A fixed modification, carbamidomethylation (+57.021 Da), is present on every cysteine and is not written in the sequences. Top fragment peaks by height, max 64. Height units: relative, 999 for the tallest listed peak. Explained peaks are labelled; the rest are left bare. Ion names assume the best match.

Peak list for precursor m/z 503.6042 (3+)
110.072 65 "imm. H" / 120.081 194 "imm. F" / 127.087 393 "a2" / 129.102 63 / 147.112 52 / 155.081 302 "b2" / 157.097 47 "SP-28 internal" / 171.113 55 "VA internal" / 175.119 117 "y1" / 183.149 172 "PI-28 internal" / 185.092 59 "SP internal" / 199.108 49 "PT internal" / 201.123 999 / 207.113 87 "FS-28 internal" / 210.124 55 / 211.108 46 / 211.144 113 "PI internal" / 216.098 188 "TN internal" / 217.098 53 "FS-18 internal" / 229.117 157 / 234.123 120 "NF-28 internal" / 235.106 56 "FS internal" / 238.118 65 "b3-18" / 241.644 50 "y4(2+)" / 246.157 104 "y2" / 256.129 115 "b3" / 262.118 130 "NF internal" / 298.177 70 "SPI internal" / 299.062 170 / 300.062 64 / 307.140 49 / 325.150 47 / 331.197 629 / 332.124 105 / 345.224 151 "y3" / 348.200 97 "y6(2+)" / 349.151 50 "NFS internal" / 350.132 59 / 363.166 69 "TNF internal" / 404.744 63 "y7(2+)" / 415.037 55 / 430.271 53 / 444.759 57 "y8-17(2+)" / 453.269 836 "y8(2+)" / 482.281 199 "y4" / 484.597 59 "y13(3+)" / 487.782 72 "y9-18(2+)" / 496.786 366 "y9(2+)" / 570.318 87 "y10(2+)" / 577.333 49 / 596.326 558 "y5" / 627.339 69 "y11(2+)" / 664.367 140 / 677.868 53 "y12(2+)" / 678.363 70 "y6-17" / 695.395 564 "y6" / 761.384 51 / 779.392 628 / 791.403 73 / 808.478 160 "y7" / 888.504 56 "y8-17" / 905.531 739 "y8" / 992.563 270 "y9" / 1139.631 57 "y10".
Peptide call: GPTNFSPIVNHVAR
Reliability: high, 99%
Modifications: none; Chemical formula: C67H105N21O19; Monoisotopic mass: 1507.7896 Da; Precursor mass error: +0.8 ppm; Share of listed intensity explained: 67%; Bond coverage: 13 of 13; Source protein: Copine-2 (CPNE2, Q96FN4); Position in protein: 409-422; Organism: Homo sapiens; Order not fixed by the main ion series: none

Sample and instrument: The sample comes from Homo sapiens. The fragments were produced by HCD.